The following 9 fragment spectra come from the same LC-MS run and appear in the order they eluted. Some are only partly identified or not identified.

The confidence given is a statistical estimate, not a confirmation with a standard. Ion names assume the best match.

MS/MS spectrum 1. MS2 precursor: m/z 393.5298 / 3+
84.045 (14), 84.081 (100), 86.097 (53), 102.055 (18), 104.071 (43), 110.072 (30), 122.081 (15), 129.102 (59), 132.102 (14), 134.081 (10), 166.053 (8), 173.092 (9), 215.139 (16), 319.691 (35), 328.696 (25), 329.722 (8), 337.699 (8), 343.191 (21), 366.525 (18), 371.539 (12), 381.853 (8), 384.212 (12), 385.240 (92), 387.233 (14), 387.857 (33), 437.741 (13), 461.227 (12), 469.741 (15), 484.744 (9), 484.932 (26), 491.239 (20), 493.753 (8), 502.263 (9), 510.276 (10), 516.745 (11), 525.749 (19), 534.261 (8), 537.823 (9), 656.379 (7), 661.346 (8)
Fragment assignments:
m/z 166.053: y1 +M(+15.99)
m/z 461.227: y7 2+
m/z 525.749: y8 2+ +E
m/z 516.745: y8-H2O 2+
m/z 387.857: p-NH3 3+
m/z 84.045: imm(E-H2O)
m/z 84.081: imm(K-NH3)
m/z 86.097: imm(L/I)
m/z 102.055: imm(E)
Ranking:
* KEIDNEKRM(+15.99), 0.85
Formula: C47H83N15O18S
Monoisotopic mass: 1177.5761 Da
Matched intensity: 31%
Cleavages seen: 3 of 8
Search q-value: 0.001

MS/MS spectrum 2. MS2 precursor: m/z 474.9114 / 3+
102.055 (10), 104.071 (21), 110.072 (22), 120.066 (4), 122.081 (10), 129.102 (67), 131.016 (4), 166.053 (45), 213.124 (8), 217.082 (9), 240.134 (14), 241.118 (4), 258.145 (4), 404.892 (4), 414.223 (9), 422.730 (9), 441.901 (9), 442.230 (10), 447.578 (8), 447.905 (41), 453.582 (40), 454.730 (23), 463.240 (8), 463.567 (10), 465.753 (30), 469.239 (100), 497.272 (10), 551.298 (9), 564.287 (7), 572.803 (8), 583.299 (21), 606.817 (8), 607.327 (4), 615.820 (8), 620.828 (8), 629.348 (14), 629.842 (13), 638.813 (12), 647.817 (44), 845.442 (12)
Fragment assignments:
m/z 166.053: y1 +M(+15.99)
m/z 454.730: y7 2+
m/z 583.299: y9 2+ +KE
m/z 647.817: y10 2+ +E
m/z 258.145: b2 +KE
m/z 572.803: b9 2+
m/z 629.348: b10 2+ +L
m/z 422.730: y7-CH4SO 2+
m/z 551.298: y9-CH4SO 2+
m/z 615.820: y10-CH4SO 2+
m/z 638.813: y10-H2O 2+
m/z 240.134: b2-H2O
m/z 241.118: b2-NH3
m/z 497.272: b4-H2O
m/z 564.287: b9-NH3 2+
m/z 620.828: b10-NH3 2+
m/z 453.582: p-CH4SO 3+
m/z 469.239: p-NH3 3+
m/z 217.082: ES internal
m/z 102.055: imm(E)
Ranking:
* KEKESREKELM(+15.99), 0.99
Formula: C58H103N17O22S
Monoisotopic mass: 1421.7184 Da
Matched intensity: 57%
Cleavages seen: 5 of 10
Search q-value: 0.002

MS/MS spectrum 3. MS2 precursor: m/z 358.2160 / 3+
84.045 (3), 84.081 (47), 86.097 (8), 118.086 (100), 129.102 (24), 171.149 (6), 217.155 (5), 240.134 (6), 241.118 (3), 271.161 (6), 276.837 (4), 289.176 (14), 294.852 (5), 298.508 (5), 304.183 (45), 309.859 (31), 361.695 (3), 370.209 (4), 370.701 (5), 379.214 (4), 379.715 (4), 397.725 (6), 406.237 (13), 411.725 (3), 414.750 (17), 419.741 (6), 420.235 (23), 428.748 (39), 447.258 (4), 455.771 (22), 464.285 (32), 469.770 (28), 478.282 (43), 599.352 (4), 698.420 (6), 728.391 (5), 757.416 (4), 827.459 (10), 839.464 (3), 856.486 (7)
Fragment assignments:
m/z 118.086: y1 +V
m/z 217.155: y2 +V
m/z 757.416: b6
m/z 379.214: b6 2+
m/z 856.486: b7 +V
m/z 428.748: b7 2+
m/z 478.282: b8 2+ +V
m/z 240.134: b2-H2O
m/z 241.118: b2-NH3
m/z 370.209: b6-H2O 2+
m/z 370.701: b6-NH3 2+
m/z 839.464: b7-NH3
m/z 419.741: b7-H2O 2+
m/z 420.235: b7-NH3 2+
m/z 469.770: b8-NH3 2+
m/z 84.045: imm(E-H2O)
m/z 84.081: imm(K-NH3)
Ranking:
* KEKNKEVVV, 0.90
Formula: C47H85N13O15
Monoisotopic mass: 1071.6288 Da
Matched intensity: 54%
Cleavages seen: 3 of 8
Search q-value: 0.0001

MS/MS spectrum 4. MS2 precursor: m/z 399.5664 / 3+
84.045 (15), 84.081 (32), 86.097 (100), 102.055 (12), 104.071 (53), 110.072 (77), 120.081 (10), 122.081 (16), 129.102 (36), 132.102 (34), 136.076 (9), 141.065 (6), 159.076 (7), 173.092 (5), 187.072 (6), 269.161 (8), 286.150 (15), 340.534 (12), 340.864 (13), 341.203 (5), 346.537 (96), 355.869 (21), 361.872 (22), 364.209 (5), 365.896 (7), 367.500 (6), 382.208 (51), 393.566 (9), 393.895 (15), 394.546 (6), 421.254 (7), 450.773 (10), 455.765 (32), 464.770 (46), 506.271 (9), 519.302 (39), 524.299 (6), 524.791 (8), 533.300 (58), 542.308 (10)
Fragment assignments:
m/z 132.102: y1 +L
m/z 269.161: y2 +H
m/z 286.150: b2 +RE
m/z 421.254: b7 2+
m/z 464.770: b8 2+ +S
m/z 533.300: b9 2+ +H
m/z 455.765: b8-H2O 2+
m/z 524.299: b9-H2O 2+
m/z 524.791: b9-NH3 2+
m/z 393.566: p-H2O 3+
m/z 393.895: p-NH3 3+
m/z 141.065: AS-H2O internal
m/z 159.076: AS internal
m/z 84.045: imm(E-H2O)
m/z 84.081: imm(K-NH3)
m/z 86.097: imm(L/I)
m/z 102.055: imm(E)
m/z 110.072: imm(H)
Ranking:
* REKRSLASHL, 0.90
Formula: C50H89N19O15
Monoisotopic mass: 1195.6786 Da
Matched intensity: 52%
Cleavages seen: 4 of 9
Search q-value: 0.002

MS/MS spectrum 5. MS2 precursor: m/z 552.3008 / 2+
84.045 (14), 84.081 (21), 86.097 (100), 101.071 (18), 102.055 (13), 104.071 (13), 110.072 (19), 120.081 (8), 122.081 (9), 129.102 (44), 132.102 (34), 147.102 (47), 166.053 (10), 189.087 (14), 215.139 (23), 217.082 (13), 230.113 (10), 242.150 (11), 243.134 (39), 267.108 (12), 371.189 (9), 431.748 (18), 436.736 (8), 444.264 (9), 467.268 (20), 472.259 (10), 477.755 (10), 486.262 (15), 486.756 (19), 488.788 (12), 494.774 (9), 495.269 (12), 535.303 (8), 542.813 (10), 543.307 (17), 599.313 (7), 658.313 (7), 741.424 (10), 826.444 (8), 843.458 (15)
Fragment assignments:
m/z 132.102: y1 +L
m/z 444.264: y7 2+
m/z 217.082: b2 +SE
m/z 843.458: b7
m/z 486.756: b8 2+ +E
m/z 243.134: y2-H2O
m/z 189.087: a2
m/z 84.045: imm(E-H2O)
m/z 84.081: imm(K-NH3)
m/z 86.097: imm(L/I)
m/z 101.071: imm(Q)
m/z 102.055: imm(E)
Ranking:
* SEKEKQLEL, 0.90
Formula: C47H82N12O18
Monoisotopic mass: 1102.5870 Da
Matched intensity: 44%
Cleavages seen: 3 of 8
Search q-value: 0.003

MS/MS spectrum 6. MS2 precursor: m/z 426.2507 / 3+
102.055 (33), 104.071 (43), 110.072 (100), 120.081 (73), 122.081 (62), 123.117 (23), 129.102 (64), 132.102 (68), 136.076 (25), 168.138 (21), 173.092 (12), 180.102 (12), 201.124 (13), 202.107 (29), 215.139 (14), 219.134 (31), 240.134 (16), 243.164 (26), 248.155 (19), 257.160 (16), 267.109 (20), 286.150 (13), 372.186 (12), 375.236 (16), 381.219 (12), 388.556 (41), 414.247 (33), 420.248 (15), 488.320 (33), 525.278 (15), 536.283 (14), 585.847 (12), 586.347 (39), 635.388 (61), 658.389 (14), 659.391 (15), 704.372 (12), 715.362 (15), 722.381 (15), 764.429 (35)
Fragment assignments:
m/z 132.102: y1 +L
m/z 219.134: y2 +S
m/z 375.236: y3 +R
m/z 488.320: y4 +L
m/z 635.388: y5 +F
m/z 764.429: y6 +E
m/z 286.150: b2 +RE
m/z 414.247: b3 +K
m/z 257.160: b4 2+ +V
m/z 201.124: y2-H2O
m/z 248.155: b4-H2O 2+
m/z 420.248: p-H2O 3+
m/z 102.055: imm(E)
m/z 120.081: imm(F)
Ranking:
* REKVEFLRSL, 0.99
Formula: C57H97N17O16
Monoisotopic mass: 1275.7299 Da
Matched intensity: 40%
Cleavages seen: 8 of 9
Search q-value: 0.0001

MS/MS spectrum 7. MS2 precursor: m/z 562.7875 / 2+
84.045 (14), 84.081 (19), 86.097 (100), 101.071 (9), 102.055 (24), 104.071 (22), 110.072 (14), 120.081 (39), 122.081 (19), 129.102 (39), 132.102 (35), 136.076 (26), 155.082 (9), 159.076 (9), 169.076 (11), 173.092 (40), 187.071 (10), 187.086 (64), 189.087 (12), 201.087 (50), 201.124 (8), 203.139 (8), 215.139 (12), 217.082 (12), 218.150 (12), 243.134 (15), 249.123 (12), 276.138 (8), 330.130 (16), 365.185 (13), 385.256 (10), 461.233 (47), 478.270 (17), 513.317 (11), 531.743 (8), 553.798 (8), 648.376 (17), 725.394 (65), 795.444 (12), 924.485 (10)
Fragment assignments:
m/z 218.150: y2 +KA
m/z 365.185: y3 +M(+15.99)
m/z 478.270: y4 +I
m/z 648.376: y6 +GI
m/z 795.444: y7 +F
m/z 924.485: y8 +E
m/z 201.087: b2 +AE
m/z 330.130: b3 +E
m/z 201.124: y2-NH3
m/z 173.092: a2
m/z 84.045: imm(E-H2O)
m/z 84.081: imm(K-NH3)
m/z 86.097: imm(L/I)
m/z 102.055: imm(E)
m/z 120.081: imm(F)
Ranking:
* AEEFGIIM(+15.99)KA, 0.99
Formula: C50H81N11O16S
Monoisotopic mass: 1123.5583 Da
Matched intensity: 44%
Cleavages seen: 6 of 9
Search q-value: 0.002

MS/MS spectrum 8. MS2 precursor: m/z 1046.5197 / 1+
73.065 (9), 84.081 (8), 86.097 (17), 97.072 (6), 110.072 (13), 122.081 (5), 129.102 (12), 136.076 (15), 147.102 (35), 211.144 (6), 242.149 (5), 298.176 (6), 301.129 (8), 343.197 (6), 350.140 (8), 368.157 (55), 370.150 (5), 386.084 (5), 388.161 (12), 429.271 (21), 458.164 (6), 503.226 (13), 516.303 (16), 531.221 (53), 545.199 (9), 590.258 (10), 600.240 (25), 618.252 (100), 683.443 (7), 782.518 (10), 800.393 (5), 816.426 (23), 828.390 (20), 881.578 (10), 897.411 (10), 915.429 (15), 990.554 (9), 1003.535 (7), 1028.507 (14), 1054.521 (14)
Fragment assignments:
m/z 429.271: y4
m/z 516.303: y5 +S
m/z 816.426: y7 +HY
m/z 368.157: b3 +TEH
m/z 531.221: b4 +Y
m/z 618.252: b5 +S
m/z 828.390: b7 +PL
m/z 915.429: b8 +S
m/z 600.240: b5-H2O
m/z 897.411: b8-H2O
m/z 503.226: a4
m/z 590.258: a5
m/z 800.393: a7
m/z 1028.507: p-H2O
m/z 211.144: PL internal
m/z 298.176: SPL internal
m/z 301.129: HY internal
m/z 370.150: HYS-H2O internal
m/z 388.161: HYS internal
m/z 86.097: imm(L/I)
m/z 110.072: imm(H)
m/z 136.076: imm(Y)
Ranking:
* TEHYSPLSL, 0.99
Formula: C47H71N11O16
Monoisotopic mass: 1045.5080 Da
Matched intensity: 73%
Cleavages seen: 6 of 8
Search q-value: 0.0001

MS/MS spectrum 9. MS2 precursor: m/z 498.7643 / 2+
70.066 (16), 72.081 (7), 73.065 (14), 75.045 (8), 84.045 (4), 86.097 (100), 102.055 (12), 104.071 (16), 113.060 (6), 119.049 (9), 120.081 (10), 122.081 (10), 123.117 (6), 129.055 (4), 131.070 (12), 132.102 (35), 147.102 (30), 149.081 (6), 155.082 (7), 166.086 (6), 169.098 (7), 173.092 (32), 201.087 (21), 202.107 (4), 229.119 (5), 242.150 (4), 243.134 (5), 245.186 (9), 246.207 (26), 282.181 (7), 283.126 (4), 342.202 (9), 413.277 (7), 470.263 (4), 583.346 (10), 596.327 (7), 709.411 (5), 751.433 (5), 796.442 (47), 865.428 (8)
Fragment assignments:
m/z 132.102: y1 +L
m/z 865.428: b7
m/z 84.045: imm(E-H2O)
m/z 86.097: imm(L/I)
m/z 102.055: imm(E)
Ranking:
* TEKEIYTL, 0.25

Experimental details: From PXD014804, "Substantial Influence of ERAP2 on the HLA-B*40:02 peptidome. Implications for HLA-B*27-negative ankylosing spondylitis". The sample was taken from Homo sapiens. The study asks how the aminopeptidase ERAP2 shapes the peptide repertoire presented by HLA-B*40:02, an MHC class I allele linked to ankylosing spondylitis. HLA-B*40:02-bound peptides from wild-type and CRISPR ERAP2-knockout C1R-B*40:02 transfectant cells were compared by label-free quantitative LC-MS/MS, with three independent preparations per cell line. The sample: strain: HMy2.C1R transfected with HLA-B*40:02; material: B lymphoblastoid cells; extract: HLA class I-bound peptides (W6/32 immunoaffinity, acid elution). The experiment did not involve protease digestion of the sample. Instrument = Q Exactive; fragmentation = HCD.